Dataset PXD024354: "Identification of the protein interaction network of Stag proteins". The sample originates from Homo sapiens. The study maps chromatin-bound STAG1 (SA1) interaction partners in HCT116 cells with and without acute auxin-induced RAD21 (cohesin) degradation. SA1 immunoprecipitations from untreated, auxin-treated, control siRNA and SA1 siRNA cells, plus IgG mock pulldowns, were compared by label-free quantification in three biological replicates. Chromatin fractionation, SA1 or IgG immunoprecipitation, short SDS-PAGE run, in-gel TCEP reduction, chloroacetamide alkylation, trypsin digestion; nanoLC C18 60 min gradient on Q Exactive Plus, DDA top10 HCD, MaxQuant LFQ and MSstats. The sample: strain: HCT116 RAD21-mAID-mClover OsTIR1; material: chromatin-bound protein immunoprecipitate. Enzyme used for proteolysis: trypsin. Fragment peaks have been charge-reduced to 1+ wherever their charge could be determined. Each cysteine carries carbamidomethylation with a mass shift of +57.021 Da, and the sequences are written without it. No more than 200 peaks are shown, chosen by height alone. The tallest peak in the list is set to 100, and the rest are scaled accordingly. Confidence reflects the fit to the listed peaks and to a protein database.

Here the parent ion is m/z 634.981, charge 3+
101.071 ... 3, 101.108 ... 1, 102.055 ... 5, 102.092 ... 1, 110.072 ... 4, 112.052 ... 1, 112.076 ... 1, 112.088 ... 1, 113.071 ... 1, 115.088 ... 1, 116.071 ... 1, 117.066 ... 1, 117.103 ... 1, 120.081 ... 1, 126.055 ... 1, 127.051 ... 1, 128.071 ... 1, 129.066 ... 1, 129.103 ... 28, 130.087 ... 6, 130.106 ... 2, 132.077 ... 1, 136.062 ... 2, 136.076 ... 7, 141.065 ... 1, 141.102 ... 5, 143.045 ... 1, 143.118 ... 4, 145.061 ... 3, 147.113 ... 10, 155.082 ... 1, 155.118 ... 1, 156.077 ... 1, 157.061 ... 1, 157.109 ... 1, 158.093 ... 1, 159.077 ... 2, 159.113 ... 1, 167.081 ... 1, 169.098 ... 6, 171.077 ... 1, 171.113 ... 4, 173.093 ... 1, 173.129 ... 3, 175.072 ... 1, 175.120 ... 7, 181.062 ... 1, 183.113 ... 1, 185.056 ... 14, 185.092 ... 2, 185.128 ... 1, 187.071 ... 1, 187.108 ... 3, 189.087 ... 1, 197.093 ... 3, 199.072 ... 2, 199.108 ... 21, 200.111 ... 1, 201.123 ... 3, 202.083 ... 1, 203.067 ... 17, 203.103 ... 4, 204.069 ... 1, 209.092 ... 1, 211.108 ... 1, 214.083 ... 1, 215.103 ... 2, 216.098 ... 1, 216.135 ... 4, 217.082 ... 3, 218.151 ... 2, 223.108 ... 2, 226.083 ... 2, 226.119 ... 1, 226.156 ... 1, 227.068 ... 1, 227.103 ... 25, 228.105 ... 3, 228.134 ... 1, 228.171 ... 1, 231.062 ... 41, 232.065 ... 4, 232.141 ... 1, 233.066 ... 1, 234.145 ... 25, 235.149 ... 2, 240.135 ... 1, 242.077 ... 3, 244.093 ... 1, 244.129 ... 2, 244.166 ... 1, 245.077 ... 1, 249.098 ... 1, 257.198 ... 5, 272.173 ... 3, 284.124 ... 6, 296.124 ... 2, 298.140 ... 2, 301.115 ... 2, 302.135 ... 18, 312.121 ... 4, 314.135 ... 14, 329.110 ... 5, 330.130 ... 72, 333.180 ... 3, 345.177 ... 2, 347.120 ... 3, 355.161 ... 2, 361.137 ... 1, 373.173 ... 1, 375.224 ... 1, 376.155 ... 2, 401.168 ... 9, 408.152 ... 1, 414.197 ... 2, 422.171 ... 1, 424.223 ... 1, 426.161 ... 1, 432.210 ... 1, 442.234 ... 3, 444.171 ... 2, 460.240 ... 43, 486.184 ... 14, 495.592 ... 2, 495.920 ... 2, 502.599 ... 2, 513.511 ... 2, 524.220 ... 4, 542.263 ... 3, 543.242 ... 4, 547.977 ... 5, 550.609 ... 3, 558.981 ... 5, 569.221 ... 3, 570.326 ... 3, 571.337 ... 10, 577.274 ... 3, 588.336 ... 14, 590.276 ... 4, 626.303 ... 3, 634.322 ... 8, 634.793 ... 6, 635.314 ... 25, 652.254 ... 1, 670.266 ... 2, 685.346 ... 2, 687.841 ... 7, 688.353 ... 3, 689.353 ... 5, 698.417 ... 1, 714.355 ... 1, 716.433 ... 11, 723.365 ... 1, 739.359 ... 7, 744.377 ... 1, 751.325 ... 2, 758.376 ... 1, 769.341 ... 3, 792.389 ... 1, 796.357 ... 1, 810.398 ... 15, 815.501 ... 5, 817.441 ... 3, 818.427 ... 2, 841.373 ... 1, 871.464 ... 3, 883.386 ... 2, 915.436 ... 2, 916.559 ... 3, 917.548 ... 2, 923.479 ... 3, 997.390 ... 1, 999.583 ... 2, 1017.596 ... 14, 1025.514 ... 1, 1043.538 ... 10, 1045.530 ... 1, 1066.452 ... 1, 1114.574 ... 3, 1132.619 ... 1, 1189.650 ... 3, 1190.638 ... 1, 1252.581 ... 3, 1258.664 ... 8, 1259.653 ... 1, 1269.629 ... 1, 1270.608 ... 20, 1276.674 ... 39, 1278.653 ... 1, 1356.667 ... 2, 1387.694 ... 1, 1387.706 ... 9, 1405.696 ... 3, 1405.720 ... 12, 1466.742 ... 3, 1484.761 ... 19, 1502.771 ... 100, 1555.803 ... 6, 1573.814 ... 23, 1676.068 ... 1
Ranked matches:
1) DDVAPESGDTTVKKPESK, 99%
Bond coverage: 14 of 17; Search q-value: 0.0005; Source protein: Ribosomal L1 domain-containing protein 1 (RSL1D1, O76021); Taxon: Homo sapiens; Observed mass: 1901.921 Da; Stretches of unproven order: P15-E16
Peak assignments:
147.11: y1
234.15: y2
460.24: y4
588.34: y5
716.43: y6
815.50: y7
1017.60: y9
1132.62: y10
1189.65: y11
1276.67: y12
1405.72: y13
1502.77: y14
1573.81: y15
231.06: b2
330.13: b3
401.17: b4
129.10: y1-H2O
130.09: y1-NH3
216.14: y2-H2O
345.18: y3-H2O
173.09: y3-H2O++
442.23: y4-H2O
570.33: y5-H2O
698.42: y6-H2O
999.58: y9-H2O
1258.66: y12-H2O
1387.71: y13-H2O
1484.76: y14-H2O
1555.80: y15-H2O
312.12: b3-H2O
203.07: a2
302.14: a3
373.17: a4
117.07: internal SG-CO
127.05: internal SG-H2O
141.10: internal AP-CO
143.12: internal VA-CO
145.06: internal SG
169.10: internal AP
171.11: internal VA
173.13: internal TV-CO
183.11: internal TV-H2O
185.09: internal TT-H2O
187.11: internal DV-CO
189.09: internal ES-CO
199.07: internal ES-H2O
199.11: internal PE-CO
201.12: internal TV
203.10: internal TT
209.09: internal PE-H2O
215.10: internal DV
217.08: internal ES
226.16: internal KP
227.10: internal PE
228.17: internal VK
257.20: internal KK
296.12: internal PES-H2O
298.14: internal APE
314.14: internal PES
361.14: internal SGDT
486.18: internal PESGD
101.11: imm(K)
102.06: imm(E)
130.11: y1-H2O M+1
200.11: internal PE-CO M+1
204.07: a2 M+1
228.11: internal PE M+1
232.07: b2 M+1
233.07: b2 M+2
235.15: y2 M+1